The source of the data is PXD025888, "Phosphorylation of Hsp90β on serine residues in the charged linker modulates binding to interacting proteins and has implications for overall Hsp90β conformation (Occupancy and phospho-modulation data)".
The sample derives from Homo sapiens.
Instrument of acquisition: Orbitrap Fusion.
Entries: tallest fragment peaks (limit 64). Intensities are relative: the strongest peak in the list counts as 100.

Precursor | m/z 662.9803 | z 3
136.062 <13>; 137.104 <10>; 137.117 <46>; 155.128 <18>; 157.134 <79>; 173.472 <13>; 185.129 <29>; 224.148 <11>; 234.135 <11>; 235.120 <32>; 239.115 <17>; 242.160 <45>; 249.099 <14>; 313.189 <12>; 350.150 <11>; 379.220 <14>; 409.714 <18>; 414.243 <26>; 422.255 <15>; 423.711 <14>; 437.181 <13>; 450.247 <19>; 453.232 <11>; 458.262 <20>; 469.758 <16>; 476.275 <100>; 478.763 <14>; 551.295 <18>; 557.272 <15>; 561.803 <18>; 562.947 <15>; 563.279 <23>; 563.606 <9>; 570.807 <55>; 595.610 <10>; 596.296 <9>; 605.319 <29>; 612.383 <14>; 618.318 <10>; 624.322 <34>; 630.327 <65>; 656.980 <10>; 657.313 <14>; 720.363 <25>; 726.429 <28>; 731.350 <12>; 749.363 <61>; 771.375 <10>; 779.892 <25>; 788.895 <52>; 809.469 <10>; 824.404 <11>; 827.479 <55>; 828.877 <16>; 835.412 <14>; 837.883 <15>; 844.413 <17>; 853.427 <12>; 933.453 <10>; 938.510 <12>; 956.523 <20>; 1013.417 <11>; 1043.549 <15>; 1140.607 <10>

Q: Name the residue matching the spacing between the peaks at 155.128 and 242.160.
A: Subtraction gives 87.032, which matches the residue mass of serine (S) (87.032).

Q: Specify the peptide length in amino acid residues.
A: Number of residues: 17.

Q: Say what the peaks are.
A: y1 +K[Label:13C(6)15N(2)] (155.128), y2 +S (242.160), y3 +H (379.220), y4 +P (476.275), y5 +K[Label:13C(6)15N(2)] (612.383), y6 +N (726.429), y7 +T (827.479), y7^2 (414.243), y8 +E (956.523), y8^2 (478.763), y9 +S (1043.549), y10 +P (1140.607), y10^2 (570.807), y14^2 (837.883), b2 +AL (185.129), b3 +Q (313.189), b4 +H (450.247), b5 +T (551.295), y1-18 (137.117), y2-18 (224.148), y4-18 (458.262), y7-18 (809.469), y8-18 (938.510), y8-18^2 (469.758), y10-18^2 (561.803), y11-98^2 (605.319), y13-98^2 (720.363), y14-98^2 (788.895), y14-18^2 (828.877), b7-98 (749.363), b8-98^2 (423.711), b9-98 (933.453), b9-18 (1013.417), b15-98^2 (824.404), a2 (157.134), a4 (422.255), prec-98^3 (630.327), prec-18^3 (656.980), prec-17^3 (657.313), int. PH (235.120), int. HT (239.115)

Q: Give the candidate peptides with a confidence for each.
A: ALQHTES[Phospho]PSETNK[Label:13C(6)15N(2)]PHSK[Label:13C(6)15N(2)] - confident, 99%